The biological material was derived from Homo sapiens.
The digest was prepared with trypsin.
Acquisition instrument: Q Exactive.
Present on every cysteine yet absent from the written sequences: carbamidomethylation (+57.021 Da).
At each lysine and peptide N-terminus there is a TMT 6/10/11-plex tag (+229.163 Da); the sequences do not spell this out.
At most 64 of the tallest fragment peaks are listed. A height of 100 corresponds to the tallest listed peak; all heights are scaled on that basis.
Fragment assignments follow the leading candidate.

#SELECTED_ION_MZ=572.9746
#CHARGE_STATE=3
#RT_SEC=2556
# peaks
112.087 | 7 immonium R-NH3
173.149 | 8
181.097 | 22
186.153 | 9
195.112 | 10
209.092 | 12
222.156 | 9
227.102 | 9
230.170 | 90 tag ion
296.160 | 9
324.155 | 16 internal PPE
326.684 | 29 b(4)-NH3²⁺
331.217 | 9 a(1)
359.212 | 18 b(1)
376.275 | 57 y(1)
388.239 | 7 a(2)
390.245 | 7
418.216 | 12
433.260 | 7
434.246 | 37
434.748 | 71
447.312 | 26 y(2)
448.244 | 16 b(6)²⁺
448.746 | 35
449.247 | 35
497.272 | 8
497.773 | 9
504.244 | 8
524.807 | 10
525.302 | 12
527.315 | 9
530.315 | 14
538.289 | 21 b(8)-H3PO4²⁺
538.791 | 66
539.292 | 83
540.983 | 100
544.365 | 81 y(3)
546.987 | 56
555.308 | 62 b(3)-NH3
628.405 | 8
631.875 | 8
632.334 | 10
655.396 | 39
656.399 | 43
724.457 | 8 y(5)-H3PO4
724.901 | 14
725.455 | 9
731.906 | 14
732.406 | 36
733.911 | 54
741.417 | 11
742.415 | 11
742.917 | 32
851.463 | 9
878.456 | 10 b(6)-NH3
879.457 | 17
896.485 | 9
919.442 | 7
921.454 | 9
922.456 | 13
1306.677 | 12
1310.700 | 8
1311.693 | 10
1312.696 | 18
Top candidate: EGRPPEPT[+79.9663]PAK
Confidence: 99%
Runners-up: none in contention
Modified residues: phosphorylation on T8
Chemical formula: C67[13C]8H124N17[15N]2O24P
Calculated monoisotopic mass: 1715.9013 Da
Error: +0.4 ppm
Explained intensity: 30%
Cleavages seen: 5 of 10
Observed mass: 1715.902 Da
Order taken from the database: G2-E6, P7-T8